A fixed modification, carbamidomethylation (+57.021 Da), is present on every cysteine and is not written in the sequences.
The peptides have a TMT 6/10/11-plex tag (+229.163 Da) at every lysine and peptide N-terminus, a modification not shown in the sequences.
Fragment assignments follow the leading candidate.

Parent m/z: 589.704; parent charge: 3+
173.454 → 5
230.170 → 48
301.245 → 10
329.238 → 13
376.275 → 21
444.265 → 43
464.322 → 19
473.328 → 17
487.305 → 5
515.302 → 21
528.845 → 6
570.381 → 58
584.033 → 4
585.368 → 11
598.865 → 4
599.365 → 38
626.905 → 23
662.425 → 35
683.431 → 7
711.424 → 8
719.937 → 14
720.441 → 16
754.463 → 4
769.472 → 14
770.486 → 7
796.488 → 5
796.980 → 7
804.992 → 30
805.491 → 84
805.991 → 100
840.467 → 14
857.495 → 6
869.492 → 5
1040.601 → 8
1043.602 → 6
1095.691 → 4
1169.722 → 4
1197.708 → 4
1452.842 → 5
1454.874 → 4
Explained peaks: y1 at 376.28 | y2 at 473.33 | y3 at 570.38 | y4^2 at 464.32 | y5^2 at 528.85 | y7^2 at 626.91 | y8^2 at 662.43 | y9^2 at 719.94 | b1 at 329.24 | b2 at 444.27 | b3 at 515.30 | b5 at 711.42 | b6 at 840.47 | b7^2 at 599.37 | a1 at 301.25 | a3 at 487.31 | a5 at 683.43 | precursor-NH3^3 at 584.03 | cleaved tag at 230.17 | y9^2 M+1 at 720.44
Proposed sequence: VDAPVEKPPK (very high, 99%)
Theoretical neutral mass: 1766.0911 Da
Bond coverage: 8 of 9
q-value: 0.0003
Neutral mass: 1766.090 Da
Order not fixed by the main ion series: P4-V5

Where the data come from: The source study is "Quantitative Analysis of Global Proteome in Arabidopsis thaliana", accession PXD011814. In terms of species, the sample is from Arabidopsis thaliana. Sample conditions: material: seedling. Digest: trypsin. MS2 spectra: HCD, acquired on Q Exactive.